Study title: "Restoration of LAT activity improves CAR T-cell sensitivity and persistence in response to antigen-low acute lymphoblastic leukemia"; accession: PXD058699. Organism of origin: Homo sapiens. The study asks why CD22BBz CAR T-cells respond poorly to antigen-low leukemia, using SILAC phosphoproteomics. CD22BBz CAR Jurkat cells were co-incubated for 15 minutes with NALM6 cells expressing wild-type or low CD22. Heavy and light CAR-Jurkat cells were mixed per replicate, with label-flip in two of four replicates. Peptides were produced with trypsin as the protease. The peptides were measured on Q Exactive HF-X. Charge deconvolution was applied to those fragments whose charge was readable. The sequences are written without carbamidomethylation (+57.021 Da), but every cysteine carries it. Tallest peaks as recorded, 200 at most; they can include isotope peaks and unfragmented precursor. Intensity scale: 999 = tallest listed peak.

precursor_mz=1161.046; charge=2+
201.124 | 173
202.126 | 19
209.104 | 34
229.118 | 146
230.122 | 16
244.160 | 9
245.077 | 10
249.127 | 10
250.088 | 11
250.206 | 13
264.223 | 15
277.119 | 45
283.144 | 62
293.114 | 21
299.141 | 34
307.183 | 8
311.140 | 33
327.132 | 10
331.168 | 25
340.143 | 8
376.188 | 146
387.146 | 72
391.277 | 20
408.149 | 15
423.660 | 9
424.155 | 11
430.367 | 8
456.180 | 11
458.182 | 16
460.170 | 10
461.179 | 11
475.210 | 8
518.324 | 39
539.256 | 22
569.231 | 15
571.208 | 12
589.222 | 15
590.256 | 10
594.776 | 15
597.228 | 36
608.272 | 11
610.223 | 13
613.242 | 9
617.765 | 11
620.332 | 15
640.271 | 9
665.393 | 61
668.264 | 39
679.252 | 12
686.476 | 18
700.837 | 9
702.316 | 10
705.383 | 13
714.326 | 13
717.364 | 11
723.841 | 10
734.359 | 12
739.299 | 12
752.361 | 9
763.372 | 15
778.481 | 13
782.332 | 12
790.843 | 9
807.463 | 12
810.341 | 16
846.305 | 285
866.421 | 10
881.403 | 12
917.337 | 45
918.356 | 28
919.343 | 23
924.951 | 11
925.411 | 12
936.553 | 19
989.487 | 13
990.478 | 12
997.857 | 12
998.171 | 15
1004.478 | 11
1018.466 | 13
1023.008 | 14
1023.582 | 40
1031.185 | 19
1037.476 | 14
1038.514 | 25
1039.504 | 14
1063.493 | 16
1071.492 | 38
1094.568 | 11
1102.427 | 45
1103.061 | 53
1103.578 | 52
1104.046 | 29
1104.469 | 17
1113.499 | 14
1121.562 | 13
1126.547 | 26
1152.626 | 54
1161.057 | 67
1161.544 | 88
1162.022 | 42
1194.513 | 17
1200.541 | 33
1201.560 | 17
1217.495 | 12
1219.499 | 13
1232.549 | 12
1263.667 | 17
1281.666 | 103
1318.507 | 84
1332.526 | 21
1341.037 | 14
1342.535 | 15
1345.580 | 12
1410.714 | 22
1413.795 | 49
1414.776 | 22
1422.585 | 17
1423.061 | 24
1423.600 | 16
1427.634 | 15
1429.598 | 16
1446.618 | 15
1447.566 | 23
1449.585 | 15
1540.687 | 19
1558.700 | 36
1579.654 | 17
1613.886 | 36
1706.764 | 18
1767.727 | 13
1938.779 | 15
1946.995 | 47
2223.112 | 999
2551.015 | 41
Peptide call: FEMSDSLK[Label:2H(4)]EESGTIFGS[Phospho]QIK[Label:2H(4)] (very strong)
Mods: a SILAC label on K8, phosphorylation on S17 and a SILAC label on K20
Formula: C97H146[2H]8N23O38PS
Explained intensity: 19%
Bonds covered: 7 of 19
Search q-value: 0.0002
From protein: Bromodomain-containing protein 8 (BRD8, Q9H0E9)
Protein's organism: Homo sapiens
Precursor neutral mass: 2320.077 Da
Residues the ladder does not order: F1-E2, M3-D5, S6-L7, K8-E9, S11-I14, F15-Q18, I19-K20
Explained peaks: 1281.67 is y12-H3PO4; 1161.06 is p++; 665.39 is y6-H3PO4; 1152.63 is y11-H3PO4; 1413.80 is y13-H3PO4; 1947.00 is y18-H3PO4; 277.12 is b2; 1023.58 is y10-H3PO4; 518.32 is y5-H3PO4; 1071.49 is b9; 1558.70 is b14; 1613.89 is y15-H3PO4; 1200.54 is b10; 1038.51 is y19-H3PO4++; 936.55 is y9-H3PO4; 1540.69 is b14-H2O; 810.34 is b7; 1427.63 is b13-H2O; 264.22 is y2; 763.37 is y6; 1023.01 is y18++; 778.48 is y7-H3PO4; 714.33 is b13-H2O++; 610.22 is b5; 1121.56 is y10; 807.46 is y15-H3PO4++; 679.25 is b6-H2O; 925.41 is b8-NH3; 249.13 is a2